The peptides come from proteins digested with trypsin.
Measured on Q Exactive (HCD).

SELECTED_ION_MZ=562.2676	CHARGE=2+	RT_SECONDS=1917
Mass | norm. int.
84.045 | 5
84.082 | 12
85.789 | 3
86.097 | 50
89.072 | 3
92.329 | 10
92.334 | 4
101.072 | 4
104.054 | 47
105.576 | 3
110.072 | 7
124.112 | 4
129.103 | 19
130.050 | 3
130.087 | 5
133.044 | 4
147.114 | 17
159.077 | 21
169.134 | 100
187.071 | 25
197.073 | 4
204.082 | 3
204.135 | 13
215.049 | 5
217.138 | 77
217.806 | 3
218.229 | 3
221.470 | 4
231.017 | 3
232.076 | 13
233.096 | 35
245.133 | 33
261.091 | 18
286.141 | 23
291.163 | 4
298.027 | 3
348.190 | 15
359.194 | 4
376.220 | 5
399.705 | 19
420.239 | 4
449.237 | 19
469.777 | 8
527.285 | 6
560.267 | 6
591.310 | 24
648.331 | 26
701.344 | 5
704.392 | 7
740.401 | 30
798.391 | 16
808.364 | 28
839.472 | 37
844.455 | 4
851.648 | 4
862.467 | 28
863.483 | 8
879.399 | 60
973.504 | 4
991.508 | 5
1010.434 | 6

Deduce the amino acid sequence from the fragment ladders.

The precursor has m/z 562.2676 and charge 2+, which gives a neutral mass of 1122.521 Da.

y ladder from the C-terminus, baseline water + proton = 19.018:
y1 147.114: +128.096 = K
y2 204.135: +57.021 = G
y3 291.163: +87.028 = S
y4 348.190: +57.027 = G
y5 449.237: +101.047 = T
y7 648.331: +199.094 = possibly A + Q (order not shown)
y8 808.364: +160.033 = C(+57.02)
y9 879.399: +71.035 = A
y10 1010.434: +131.035 = M
MH+ - last y ion: 113.09 = L/I

These singly charged ions give only part of the sequence: LMAC[Carbamidomethyl]<199.094>TGSGK. L is written for L/I.

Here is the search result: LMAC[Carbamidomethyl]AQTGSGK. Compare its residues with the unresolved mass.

199.094 = AQ (calculated 199.096)
The whole peptide comes to 1122.516 Da, against 1122.521 measured.

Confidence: 99%
Assigned peaks: y1 = 147.114; y2 = 204.135; y3 = 291.163; y4 = 348.190; y5 = 449.237; y7 = 648.331; y8 = 808.364; y9 = 879.399; y10 = 1010.434; b2 = 245.133; y1-H2O = 129.103; y1-NH3 = 130.087; y6-NH3 = 560.267; a2 = 217.138; int. TG = 159.077; int. AC[Carbamidomethyl]-CO = 204.082; int. AC[Carbamidomethyl] = 232.076; Q-NH3 immonium = 84.045; K-NH3 immonium = 84.082; L/I immonium = 86.097; Q immonium = 101.072; M immonium = 104.054; C(cam) immonium = 133.044